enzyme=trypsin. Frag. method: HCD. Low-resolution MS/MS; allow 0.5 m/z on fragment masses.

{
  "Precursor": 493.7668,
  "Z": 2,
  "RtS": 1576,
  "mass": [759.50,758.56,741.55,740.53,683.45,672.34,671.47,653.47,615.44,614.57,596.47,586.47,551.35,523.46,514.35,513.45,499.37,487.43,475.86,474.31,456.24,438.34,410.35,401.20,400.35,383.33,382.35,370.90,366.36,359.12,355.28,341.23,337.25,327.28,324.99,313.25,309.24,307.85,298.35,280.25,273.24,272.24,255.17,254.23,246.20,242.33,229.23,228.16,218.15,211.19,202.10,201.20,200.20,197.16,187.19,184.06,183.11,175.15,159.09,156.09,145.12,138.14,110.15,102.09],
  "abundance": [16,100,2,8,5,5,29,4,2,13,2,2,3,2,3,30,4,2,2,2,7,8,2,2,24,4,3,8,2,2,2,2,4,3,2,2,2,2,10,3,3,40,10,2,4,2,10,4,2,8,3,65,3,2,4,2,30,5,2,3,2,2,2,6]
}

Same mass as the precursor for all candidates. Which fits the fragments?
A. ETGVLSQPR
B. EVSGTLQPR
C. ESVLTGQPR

EVSGTLQPR, option B.

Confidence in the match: 99%
What each peak is: 102.09 -> a1; 175.15 -> y1; 201.20 -> a2; 211.19 -> b2-18; 229.23 -> b2; 255.17 -> y2-17; 272.24 -> y2; 298.35 -> b3-18; 355.28 -> b4-18; 382.35 -> y3-18; 383.33 -> y3-17; 400.35 -> y3; 401.20 -> y3 M+1; 456.24 -> b5-18; 474.31 -> b5; 513.45 -> y4; 514.35 -> y4 M+1; 596.47 -> y5-18; 614.57 -> y5; 615.44 -> y5 M+1; 653.47 -> y6-18; 671.47 -> y6; 672.34 -> y6 M+1; 740.53 -> y7-18; 758.56 -> y7; 759.50 -> y7 M+1